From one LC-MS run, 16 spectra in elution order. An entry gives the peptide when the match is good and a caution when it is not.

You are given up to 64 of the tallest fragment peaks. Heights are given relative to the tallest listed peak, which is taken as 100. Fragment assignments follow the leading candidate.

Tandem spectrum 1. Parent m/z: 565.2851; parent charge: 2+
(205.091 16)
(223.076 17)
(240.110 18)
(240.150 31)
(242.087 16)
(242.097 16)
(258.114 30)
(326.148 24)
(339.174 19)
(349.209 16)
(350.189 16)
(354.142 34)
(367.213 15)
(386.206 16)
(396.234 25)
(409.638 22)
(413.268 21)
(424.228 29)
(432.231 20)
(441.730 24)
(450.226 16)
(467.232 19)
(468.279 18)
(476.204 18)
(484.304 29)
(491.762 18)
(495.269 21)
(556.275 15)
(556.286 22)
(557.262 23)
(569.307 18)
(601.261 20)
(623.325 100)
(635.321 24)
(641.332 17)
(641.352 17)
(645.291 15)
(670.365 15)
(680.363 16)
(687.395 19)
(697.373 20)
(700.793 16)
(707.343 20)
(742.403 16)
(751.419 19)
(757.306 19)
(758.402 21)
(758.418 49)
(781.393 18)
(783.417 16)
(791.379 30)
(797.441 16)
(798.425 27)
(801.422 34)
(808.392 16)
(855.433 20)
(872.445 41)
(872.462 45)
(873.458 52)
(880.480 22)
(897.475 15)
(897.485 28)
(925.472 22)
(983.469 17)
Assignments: [(623.325, "b5-H2O+"), (758.418, "y7+"), (872.462, "y8+"), (354.142, "b3-H2O+"), (897.485, "a8+"), (925.472, "b8+"), (855.433, "y8-NH3+"), (467.232, "b4-H2O+"), (491.762, "y9-H2O++"), (641.332, "b5+"), (808.392, "b7-H2O+"), (556.275, "precursor-H2O++")]
Ranked matches:
* EQNLRQGVDA - 0.85
Intensity explained: 26%
Observed mass: 1128.556 Da

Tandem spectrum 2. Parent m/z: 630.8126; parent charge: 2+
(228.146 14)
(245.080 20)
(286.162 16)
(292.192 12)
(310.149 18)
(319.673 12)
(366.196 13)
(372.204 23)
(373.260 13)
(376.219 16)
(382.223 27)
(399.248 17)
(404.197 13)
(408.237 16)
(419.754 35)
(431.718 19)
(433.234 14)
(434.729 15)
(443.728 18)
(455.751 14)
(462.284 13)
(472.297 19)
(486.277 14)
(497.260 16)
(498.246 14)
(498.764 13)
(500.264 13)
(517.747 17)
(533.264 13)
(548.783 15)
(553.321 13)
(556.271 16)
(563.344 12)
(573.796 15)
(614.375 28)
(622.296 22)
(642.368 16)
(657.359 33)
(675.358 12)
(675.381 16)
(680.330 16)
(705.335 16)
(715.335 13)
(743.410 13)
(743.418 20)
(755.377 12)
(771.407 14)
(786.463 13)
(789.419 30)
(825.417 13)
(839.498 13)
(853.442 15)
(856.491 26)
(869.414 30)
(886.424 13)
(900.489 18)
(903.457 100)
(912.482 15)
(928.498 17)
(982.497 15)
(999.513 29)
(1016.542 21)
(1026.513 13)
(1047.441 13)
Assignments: [(903.457, "y8+"), (789.419, "y7+"), (999.513, "b9+"), (622.296, "precursor-NH3++"), (1016.542, "y9+"), (245.080, "b2+"), (443.728, "y8-NH3++"), (900.489, "a8+"), (399.248, "internal NKR"), (928.498, "b8+"), (556.271, "b10-NH3++"), (982.497, "b9-NH3+"), (771.407, "y7-H2O+"), (886.424, "y8-NH3+"), (500.264, "b9++")]
Ranked matches:
* DEINKRTAAEN - 0.99
Intensity explained: 31%
Observed mass: 1259.611 Da

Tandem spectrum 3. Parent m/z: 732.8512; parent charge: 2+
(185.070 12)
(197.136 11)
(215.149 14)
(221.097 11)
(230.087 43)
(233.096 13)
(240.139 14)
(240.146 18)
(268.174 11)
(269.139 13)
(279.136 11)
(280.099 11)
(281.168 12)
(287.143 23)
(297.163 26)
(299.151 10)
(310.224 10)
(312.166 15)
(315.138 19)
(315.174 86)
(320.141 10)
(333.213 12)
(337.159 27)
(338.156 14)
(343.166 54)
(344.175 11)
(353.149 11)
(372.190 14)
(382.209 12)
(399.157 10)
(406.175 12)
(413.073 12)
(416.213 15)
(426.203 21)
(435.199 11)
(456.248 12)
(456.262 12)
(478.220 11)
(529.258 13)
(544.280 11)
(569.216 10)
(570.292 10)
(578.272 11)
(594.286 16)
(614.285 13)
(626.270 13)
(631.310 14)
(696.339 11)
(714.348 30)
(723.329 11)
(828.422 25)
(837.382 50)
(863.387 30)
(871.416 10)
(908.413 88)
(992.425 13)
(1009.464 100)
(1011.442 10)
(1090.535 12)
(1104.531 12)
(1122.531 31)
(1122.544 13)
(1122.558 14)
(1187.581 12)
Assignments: [(1009.464, "y9+"), (908.413, "y8+"), (343.166, "b4+"), (837.382, "y7+"), (594.286, "y5+"), (372.190, "internal NEK"), (992.425, "y9-NH3+"), (1122.544, "y10+"), (1104.531, "y10-H2O+"), (456.248, "b5+"), (1187.581, "b12+"), (723.329, "y6+"), (871.416, "b9+")]
Ranked matches:
* DGGILTANEKSTMQ - 0.99
Intensity explained: 32%
Observed mass: 1463.688 Da

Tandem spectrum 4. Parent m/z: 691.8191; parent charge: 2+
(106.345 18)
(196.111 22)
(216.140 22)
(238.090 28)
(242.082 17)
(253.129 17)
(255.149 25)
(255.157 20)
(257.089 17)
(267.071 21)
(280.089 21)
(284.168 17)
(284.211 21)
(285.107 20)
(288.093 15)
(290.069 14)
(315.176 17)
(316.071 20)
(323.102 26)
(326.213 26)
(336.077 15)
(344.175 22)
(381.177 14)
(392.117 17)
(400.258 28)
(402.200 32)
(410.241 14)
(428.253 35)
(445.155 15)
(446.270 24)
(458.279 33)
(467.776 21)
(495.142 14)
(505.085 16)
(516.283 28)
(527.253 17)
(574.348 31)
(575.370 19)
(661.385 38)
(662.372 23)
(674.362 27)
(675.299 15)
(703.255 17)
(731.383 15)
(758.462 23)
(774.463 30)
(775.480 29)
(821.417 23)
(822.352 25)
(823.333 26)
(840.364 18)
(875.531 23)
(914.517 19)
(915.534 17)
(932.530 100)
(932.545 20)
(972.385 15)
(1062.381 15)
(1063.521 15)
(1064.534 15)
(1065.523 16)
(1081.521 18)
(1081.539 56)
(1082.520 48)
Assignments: [(1081.539, "y10+"), (661.385, "y6+"), (428.253, "y4-H2O+"), (574.348, "y5+"), (774.463, "y7+"), (875.531, "y8+"), (932.545, "y9+"), (914.517, "y9-H2O+"), (1063.521, "y10-H2O+")]
Ranked matches:
* DGEC[+45.9877]GTLSKGELK - 0.85
Observed mass: 1381.624 Da

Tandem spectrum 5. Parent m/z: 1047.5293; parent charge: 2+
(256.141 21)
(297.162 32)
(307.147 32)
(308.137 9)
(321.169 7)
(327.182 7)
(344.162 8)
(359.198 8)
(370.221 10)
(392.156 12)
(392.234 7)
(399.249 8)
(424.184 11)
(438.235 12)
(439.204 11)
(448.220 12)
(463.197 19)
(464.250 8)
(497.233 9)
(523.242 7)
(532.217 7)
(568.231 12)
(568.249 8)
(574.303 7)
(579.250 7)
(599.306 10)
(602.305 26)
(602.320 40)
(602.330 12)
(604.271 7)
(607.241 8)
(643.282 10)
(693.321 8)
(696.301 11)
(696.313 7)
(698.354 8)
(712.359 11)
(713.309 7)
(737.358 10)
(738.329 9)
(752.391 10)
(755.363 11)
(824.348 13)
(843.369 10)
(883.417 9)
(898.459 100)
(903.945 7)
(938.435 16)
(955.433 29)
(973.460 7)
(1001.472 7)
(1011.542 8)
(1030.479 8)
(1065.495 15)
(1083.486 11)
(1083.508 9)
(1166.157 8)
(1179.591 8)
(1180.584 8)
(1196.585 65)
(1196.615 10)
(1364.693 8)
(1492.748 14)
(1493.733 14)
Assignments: [(898.459, "y10+"), (1196.585, "b12+"), (602.320, "y7+"), (955.433, "b10+"), (938.435, "b10-NH3+"), (1065.495, "b11-H2O+"), (1492.748, "b15+"), (824.348, "b9-H2O+"), (568.231, "b7-H2O+"), (696.301, "b8-H2O+"), (712.359, "y8-H2O+"), (424.184, "b5-H2O+"), (1083.508, "b11+"), (1011.542, "y11+"), (1364.693, "b14+")]
Ranked matches:
* EAGPSGSQQLQIPAQPASSLGA - 0.60
Observed mass: 2093.044 Da

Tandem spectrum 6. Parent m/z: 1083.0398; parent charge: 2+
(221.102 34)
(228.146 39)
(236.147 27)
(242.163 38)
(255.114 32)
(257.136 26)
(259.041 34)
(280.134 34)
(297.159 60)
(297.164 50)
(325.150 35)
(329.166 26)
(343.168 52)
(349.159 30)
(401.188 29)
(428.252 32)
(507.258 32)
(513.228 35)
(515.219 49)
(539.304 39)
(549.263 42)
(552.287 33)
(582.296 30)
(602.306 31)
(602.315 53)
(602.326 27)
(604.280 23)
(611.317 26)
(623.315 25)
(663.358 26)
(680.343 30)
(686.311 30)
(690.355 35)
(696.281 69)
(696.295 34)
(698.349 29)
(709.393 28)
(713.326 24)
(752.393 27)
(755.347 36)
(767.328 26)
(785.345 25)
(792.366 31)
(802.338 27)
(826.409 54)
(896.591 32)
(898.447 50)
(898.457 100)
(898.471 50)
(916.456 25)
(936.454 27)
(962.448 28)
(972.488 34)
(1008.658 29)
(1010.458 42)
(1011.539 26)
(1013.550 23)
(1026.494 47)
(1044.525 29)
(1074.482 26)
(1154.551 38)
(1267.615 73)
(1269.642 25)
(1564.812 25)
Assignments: [(898.457, "y10+"), (1267.615, "b13+"), (602.315, "y7+"), (1026.494, "b11+"), (1154.551, "b12+"), (513.228, "b6+"), (767.328, "b9-H2O+"), (1011.539, "y11+"), (785.345, "b9+")]
Ranked matches:
* AEAGPSGSQQLQIPAQPASSLGA - 0.90
Intensity explained: 19%
Observed mass: 2164.065 Da

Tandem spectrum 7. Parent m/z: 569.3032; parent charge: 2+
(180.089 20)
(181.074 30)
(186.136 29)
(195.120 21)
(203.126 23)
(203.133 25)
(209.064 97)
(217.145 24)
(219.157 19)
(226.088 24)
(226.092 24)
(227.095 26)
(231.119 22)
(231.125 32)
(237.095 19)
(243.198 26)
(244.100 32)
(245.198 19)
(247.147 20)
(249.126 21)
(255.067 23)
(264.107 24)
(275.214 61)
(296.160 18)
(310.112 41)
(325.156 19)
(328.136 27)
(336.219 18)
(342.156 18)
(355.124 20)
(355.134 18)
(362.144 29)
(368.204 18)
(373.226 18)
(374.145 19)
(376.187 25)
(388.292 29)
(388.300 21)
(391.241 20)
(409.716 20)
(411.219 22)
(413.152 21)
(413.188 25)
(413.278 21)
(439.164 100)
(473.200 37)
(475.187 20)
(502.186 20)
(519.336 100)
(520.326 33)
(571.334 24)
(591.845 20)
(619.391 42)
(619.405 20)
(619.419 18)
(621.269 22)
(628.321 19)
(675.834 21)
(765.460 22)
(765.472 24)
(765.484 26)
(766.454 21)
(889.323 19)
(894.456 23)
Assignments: [(519.336, "y4+"), (388.292, "y3+"), (765.472, "y6+"), (355.124, "b3-H2O+"), (502.186, "b4-H2O+")]
Ranked matches:
* ENEFVMLKK - 0.50
Observed mass: 1136.592 Da

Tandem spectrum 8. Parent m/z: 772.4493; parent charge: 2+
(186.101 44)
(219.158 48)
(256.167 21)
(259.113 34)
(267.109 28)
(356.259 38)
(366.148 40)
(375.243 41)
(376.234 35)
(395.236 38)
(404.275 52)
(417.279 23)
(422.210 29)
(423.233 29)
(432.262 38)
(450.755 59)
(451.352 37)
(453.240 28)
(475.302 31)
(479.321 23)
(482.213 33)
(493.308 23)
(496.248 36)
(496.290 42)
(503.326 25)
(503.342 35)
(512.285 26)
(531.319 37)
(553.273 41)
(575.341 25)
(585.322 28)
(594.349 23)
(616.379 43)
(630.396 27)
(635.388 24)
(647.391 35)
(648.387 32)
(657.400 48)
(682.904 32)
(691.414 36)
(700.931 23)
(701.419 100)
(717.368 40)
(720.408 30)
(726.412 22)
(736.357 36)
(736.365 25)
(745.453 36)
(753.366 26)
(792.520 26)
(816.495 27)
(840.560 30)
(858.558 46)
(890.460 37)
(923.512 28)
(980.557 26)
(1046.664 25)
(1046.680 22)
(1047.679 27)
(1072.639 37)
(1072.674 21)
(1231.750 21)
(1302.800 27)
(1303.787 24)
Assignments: [(616.379, "y12++"), (1302.800, "y13+"), (1047.679, "y10+ iso1"), (980.557, "b11+"), (736.365, "b9-NH3+"), (417.279, "y4+"), (1046.680, "y10+"), (1231.750, "y12+")]
Ranked matches:
* GSPAANVGVKVFKKAA - 0.45
Observed mass: 1542.884 Da

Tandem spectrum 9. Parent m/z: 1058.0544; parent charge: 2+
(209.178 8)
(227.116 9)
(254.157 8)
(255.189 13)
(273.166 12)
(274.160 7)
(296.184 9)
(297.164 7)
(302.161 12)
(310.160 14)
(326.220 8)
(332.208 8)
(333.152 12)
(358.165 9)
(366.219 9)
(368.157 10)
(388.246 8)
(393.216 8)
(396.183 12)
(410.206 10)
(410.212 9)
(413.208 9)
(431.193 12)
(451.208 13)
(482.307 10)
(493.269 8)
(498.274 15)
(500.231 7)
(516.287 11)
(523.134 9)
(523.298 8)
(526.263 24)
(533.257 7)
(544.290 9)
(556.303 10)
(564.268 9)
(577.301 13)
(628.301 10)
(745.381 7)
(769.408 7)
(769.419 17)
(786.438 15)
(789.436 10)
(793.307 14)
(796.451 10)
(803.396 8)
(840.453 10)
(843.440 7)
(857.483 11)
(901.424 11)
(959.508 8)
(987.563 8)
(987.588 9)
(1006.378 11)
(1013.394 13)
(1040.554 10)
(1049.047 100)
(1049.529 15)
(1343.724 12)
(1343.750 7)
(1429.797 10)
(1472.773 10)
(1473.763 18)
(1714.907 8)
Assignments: [(1049.047, "precursor-H2O++"), (526.263, "b5-H2O+"), (769.419, "y7-NH3+"), (786.438, "y7+"), (1049.529, "precursor-NH3++"), (431.193, "b4+"), (1343.724, "y13+"), (857.483, "y8+"), (901.424, "b8+"), (840.453, "y8-NH3+"), (1472.773, "y14+")]
Ranked matches:
* EPFGLVEEGAKTAPTGKRID - 0.90
Intensity explained: 31%
Observed mass: 2114.094 Da

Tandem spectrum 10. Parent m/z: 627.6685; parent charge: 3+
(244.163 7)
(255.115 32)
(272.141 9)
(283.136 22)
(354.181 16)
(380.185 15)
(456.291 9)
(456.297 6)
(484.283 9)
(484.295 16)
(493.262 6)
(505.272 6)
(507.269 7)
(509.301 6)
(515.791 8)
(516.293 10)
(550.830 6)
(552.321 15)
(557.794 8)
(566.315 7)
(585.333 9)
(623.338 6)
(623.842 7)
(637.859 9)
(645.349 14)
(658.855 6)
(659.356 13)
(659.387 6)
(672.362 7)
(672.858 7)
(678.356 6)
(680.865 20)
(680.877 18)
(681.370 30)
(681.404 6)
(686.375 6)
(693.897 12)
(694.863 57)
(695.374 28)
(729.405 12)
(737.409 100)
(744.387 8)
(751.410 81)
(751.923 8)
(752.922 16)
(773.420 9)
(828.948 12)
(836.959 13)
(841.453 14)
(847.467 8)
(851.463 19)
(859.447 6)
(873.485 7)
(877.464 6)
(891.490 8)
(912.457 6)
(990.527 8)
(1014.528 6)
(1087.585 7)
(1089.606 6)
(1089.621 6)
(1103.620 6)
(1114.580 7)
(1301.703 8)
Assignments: [(751.410, "b13++"), (694.863, "b12++"), (354.181, "b3-NH3+"), (380.185, "y3+"), (841.453, "b15-H2O++"), (659.356, "b11++"), (516.293, "b9++ iso1"), (585.333, "b5+"), (456.291, "a4+"), (773.420, "b7+"), (484.283, "b4+"), (557.794, "b10-NH3++"), (515.791, "b9++"), (1114.580, "b10-NH3+"), (507.269, "b9-NH3++"), (566.315, "b10++"), (493.262, "y4+"), (686.375, "b6+")]
Ranked matches:
* DRVITTSTRTWALPTY - 0.99
Intensity explained: 33%
Observed mass: 1879.984 Da

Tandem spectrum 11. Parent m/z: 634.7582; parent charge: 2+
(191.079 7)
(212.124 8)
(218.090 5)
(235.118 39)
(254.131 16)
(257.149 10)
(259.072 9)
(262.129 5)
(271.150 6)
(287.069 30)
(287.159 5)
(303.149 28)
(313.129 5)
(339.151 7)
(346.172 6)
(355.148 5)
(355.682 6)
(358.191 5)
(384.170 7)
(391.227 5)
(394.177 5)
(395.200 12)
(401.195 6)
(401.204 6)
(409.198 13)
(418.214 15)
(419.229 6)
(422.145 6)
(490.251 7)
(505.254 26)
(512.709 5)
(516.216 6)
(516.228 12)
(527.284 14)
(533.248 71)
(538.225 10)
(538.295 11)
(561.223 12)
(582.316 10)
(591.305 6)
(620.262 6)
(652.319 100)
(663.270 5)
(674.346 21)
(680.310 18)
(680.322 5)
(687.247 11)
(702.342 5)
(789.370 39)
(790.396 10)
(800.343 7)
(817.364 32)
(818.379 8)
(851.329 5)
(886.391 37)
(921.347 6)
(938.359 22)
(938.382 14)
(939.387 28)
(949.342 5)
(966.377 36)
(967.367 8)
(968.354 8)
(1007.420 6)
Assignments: [(652.319, "a5+"), (533.248, "b4+"), (966.377, "b7+"), (817.364, "b6+"), (303.149, "y2+"), (505.254, "a4+"), (680.310, "b5+"), (938.382, "a7+"), (409.198, "b6++"), (800.343, "b6-NH3+"), (516.216, "b4-NH3+"), (949.342, "b7-NH3+")]
Ranked matches:
* DFNRFHC[+45.9877]HF - 0.55
Observed mass: 1267.502 Da

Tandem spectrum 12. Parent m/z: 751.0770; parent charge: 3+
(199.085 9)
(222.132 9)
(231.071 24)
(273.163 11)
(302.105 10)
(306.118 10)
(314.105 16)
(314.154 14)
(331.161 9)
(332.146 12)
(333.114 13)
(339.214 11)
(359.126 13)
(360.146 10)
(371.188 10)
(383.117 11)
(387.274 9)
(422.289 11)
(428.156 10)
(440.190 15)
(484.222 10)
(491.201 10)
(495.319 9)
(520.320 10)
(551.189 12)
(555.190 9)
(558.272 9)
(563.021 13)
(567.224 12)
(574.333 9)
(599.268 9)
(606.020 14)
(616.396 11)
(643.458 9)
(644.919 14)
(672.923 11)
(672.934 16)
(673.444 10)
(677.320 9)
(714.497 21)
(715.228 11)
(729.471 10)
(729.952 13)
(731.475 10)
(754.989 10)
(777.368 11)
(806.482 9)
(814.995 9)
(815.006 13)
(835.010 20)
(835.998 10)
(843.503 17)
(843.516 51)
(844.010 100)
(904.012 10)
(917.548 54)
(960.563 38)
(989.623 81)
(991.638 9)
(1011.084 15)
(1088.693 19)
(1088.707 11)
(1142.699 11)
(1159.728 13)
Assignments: [(844.010, "y16++ iso1"), (989.623, "y8+"), (843.516, "y16++"), (960.563, "y18++"), (714.497, "y6+"), (835.010, "y16-NH3++"), (1088.693, "y9+"), (1011.084, "y19++"), (1159.728, "y10+"), (815.006, "y15++"), (672.923, "y12++"), (1142.699, "y10-NH3+"), (729.471, "y13++"), (643.458, "y5+"), (806.482, "y15-NH3++"), (387.274, "y3+"), (495.319, "y8++")]
Ranked matches:
* DDTSFGGNLGKAVFQAKKRVL - 0.99
Intensity explained: 43%
Observed mass: 2250.209 Da

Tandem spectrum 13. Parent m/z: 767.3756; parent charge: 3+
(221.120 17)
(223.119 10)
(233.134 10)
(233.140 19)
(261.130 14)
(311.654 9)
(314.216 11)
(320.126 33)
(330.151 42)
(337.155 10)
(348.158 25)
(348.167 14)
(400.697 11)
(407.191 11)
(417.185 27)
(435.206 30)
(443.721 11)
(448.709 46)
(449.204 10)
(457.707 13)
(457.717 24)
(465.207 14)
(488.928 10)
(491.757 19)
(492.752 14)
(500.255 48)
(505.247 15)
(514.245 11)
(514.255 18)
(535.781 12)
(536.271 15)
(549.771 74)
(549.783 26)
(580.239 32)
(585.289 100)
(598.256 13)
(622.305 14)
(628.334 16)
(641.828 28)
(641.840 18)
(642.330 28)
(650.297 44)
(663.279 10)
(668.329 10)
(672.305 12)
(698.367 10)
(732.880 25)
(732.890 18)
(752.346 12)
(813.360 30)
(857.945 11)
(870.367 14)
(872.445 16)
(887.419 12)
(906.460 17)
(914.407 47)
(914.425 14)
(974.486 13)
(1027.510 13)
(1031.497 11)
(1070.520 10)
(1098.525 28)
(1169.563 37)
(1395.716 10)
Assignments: [(585.289, "b11++"), (549.771, "b10++"), (914.407, "b8+"), (448.709, "b8-H2O++"), (650.297, "b6+"), (1169.563, "b11+"), (813.360, "b7+"), (1098.525, "b10+"), (641.828, "b12++"), (642.330, "b12++ iso1"), (732.880, "b14-H2O++"), (514.255, "b9++"), (906.460, "b17-H2O++"), (505.247, "b9-H2O++"), (622.305, "a6+"), (457.707, "b8++"), (1031.497, "b19-H2O++"), (698.367, "b13++"), (1395.716, "b13+")]
Ranked matches:
* DSGPRHYTIAALLSPYSYSTT - 0.90
Intensity explained: 44%
Observed mass: 2299.105 Da

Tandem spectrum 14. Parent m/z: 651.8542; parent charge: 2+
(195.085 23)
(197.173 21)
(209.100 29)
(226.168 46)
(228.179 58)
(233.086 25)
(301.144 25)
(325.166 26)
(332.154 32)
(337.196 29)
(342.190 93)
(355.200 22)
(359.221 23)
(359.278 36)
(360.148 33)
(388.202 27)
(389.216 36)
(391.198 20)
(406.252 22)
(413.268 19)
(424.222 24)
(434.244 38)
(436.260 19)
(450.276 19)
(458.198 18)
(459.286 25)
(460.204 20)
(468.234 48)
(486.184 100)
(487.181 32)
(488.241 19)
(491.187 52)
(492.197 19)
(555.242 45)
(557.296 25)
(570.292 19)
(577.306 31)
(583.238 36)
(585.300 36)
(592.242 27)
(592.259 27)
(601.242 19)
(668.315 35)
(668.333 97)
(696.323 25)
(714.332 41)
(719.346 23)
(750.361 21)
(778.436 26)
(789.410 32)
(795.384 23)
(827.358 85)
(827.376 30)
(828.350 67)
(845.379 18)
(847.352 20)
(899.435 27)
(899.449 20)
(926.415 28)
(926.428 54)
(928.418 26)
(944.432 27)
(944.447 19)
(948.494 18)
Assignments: [(486.184, "b4-H2O+"), (827.358, "b7-H2O+"), (828.350, "b7-NH3+"), (926.428, "b8-H2O+"), (491.187, "internal C[+45.9877]PLM"), (714.332, "b6+"), (583.238, "b5-H2O+"), (577.306, "b10-H2O++"), (696.323, "b6-H2O+"), (355.200, "b3+"), (488.241, "internal KC[+45.9877]PL"), (601.242, "b5+"), (944.447, "b8+"), (948.494, "y8+"), (845.379, "b7+")]
Ranked matches:
* EPKC[+45.9877]PLMVKVL - 0.70
Observed mass: 1301.694 Da

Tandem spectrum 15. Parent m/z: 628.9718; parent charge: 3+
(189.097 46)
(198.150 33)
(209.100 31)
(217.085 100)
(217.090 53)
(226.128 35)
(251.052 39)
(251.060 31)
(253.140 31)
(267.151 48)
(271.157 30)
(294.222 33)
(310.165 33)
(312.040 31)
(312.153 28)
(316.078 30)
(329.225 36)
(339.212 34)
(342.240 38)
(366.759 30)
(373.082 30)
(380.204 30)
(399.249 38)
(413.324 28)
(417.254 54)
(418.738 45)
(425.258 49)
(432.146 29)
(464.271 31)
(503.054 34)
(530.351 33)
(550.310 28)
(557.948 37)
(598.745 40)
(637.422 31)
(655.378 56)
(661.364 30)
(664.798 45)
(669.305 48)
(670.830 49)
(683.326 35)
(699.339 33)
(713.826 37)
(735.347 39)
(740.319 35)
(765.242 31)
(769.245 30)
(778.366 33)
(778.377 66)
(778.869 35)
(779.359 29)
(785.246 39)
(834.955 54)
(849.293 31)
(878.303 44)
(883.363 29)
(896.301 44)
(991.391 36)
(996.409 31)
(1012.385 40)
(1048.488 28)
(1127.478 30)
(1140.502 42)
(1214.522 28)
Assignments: [(217.085, "b2+"), (1140.502, "y9+"), (1012.385, "y8+"), (342.240, "y3+"), (778.869, "y13++ iso1"), (778.366, "y13++"), (883.363, "y7+"), (312.153, "b3-H2O+")]
Ranked matches:
* DTISSKLKEC[+45.9877]C[+45.9877]DKPLL - 0.85
Observed mass: 1883.894 Da

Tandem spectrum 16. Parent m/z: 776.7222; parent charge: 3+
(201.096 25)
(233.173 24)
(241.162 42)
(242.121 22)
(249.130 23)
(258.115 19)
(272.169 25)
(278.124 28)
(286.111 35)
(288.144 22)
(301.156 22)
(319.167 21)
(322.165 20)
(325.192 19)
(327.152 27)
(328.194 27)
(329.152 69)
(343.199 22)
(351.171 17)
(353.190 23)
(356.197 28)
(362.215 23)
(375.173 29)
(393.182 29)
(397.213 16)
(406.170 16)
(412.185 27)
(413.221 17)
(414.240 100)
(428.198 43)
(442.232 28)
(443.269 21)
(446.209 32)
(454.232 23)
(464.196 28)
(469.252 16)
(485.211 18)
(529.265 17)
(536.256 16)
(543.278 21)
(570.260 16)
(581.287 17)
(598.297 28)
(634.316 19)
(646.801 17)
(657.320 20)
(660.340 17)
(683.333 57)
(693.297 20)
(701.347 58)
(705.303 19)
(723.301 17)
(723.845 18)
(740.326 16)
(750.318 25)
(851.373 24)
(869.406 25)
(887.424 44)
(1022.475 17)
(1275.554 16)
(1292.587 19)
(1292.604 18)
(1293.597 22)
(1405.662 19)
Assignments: [(329.152, "b4+"), (701.347, "b8+"), (683.333, "b8-H2O+"), (887.424, "b9+"), (442.232, "b5+"), (464.196, "internal WYN"), (869.406, "b9-H2O+"), (343.199, "internal AGIT"), (301.156, "y4-H2O+"), (1293.597, "b12+ iso1"), (319.167, "y4+"), (543.278, "b6+"), (1292.587, "b12+"), (1405.662, "b13+"), (406.170, "internal YNQ"), (1275.554, "b12-NH3+")]
Ranked matches:
* AEAGITGTWYNQLGSTFIVTAGA - 0.90
Intensity explained: 30%
Observed mass: 2327.145 Da

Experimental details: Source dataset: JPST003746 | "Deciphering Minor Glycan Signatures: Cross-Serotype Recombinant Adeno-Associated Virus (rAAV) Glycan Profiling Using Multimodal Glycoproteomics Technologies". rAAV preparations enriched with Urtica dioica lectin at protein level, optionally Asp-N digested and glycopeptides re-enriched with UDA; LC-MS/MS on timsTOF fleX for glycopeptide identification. Sample details: organism: adeno-associated virus (recombinant vector); strain: AAV serotype 5; material: purified recombinant AAV vector preparation. For digestion, Asp-N was used. Acquisition was done on timsTOF fleX MALDI-2.